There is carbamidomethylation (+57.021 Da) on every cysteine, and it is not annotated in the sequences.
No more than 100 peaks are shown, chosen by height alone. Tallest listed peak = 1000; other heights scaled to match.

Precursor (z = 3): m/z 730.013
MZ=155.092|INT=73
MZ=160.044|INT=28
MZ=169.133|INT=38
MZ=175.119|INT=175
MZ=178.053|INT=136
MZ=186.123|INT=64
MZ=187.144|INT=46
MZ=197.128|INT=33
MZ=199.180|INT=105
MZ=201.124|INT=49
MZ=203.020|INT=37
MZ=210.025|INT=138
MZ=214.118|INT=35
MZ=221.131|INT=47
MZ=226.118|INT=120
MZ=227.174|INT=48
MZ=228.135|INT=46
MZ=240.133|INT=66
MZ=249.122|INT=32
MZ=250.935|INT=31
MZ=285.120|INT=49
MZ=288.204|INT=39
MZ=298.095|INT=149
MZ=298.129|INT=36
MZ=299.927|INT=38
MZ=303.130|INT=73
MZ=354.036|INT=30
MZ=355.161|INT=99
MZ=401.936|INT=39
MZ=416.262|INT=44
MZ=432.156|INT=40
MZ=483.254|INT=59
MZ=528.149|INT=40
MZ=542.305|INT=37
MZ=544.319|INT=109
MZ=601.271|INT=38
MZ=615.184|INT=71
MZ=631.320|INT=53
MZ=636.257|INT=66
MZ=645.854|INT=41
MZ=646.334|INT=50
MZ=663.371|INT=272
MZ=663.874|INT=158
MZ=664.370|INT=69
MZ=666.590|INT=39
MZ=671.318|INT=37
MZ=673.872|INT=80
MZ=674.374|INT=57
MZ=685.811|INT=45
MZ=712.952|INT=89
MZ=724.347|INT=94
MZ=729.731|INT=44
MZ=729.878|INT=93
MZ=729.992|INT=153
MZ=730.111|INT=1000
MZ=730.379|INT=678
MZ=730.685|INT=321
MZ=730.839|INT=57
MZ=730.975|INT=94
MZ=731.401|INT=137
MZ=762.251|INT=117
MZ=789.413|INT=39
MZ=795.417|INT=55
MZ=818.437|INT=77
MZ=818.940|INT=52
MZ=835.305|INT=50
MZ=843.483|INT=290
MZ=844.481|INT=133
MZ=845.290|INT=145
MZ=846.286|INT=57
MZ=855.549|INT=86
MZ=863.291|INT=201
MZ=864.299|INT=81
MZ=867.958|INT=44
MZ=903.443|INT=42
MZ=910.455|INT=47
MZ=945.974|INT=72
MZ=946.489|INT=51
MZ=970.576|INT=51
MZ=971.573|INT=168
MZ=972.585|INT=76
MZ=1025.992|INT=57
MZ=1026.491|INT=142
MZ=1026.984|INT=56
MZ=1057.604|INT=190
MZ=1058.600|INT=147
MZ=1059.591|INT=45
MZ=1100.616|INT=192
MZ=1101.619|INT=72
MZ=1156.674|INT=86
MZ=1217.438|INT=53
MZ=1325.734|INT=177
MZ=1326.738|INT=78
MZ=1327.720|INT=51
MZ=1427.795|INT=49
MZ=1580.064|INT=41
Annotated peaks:
y1: 175.119
y2: 288.204
y3: 416.262
y4: 544.319
y6: 843.483
y7: 971.573
y8: 1100.616
y10: 1325.734
y10 2+: 663.371
y15 2+: 945.974
y16 2+: 1025.992
b2: 298.095
b4: 528.149
b5: 615.184
b6: 762.251
b7: 863.291
b7 2+: 432.156
b10: 1217.438
y8-NH3 2+: 542.305
b7-H2O: 845.290
a7: 835.305
precursor-NH3 3+: 724.347
int(PQ): 226.118
int(FT): 249.122
int(PQE): 355.161
int(PQEK): 483.254
y10 2+ isotope: 663.874
y6 isotope: 844.481
b7-H2O isotope: 846.286
b7 isotope: 864.299
y7 isotope: 972.585
y8 isotope: 1101.619
y10 isotope: 1326.738
Putative peptide: HCDDSFTPQEKLWQQLR
Confidence: confident
Not ruled out: none
Theoretical neutral mass: 2187.0167 Da
Share of listed intensity explained: 38%
Cleavages seen: 13 of 16
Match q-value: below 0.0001
From protein: Oxygen-dependent coproporphyrinogen-III oxidase, mitochondrial (CPOX, P36551)
Taxon: Homo sapiens
Neutral mass: 2187.017 Da
Order not fixed by the main ion series: P8-Q9, L12-W13

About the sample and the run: Species listed for the study: Homo sapiens and Mus musculus. Protease: trypsin. The mass spectrometer was Q Exactive.